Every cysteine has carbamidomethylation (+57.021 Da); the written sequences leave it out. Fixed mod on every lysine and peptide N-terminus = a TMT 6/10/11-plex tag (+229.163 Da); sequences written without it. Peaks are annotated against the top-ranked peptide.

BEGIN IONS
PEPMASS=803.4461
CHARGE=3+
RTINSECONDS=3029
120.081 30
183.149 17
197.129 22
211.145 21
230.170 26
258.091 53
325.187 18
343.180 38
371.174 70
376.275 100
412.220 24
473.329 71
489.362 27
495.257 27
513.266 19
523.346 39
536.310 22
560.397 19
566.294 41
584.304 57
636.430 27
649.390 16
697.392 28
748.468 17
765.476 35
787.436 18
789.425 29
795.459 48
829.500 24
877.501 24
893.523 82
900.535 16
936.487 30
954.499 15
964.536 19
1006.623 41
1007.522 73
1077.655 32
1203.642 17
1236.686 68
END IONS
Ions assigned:
m/z 120.081: Imm-F
m/z 230.170: tag ion
m/z 376.275: y1
m/z 489.362: y2
m/z 560.397: y3
m/z 789.425: b5
m/z 829.500: y6-CH4SO
m/z 900.535: y7-CH4SO
m/z 936.487: b6
m/z 964.536: y7
m/z 1007.522: b7
m/z 1203.642: b9
Suggested sequence: ETETVFAPVIQAGM(ox)EALK (prob. 0.90)
Formula: C102[13C]8H180N22[15N]2O33S; Mass error: +3.7 ppm; Intensity explained: 29%; Taxon: Rattus norvegicus; Neutral mass: 2407.316 Da; Order not fixed by the main ion series: E1-V5, P8-V9, I10-Q11, A12-E15

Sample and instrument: The sample analysed here came from Rattus norvegicus. Sample conditions: material: adenohypophysis; multiplexed conditions: negative control and GnRH (gonadorelin) treated. Cleavage enzyme: trypsin. Recorded with HCD fragmentation (instrument: Q Exactive HF).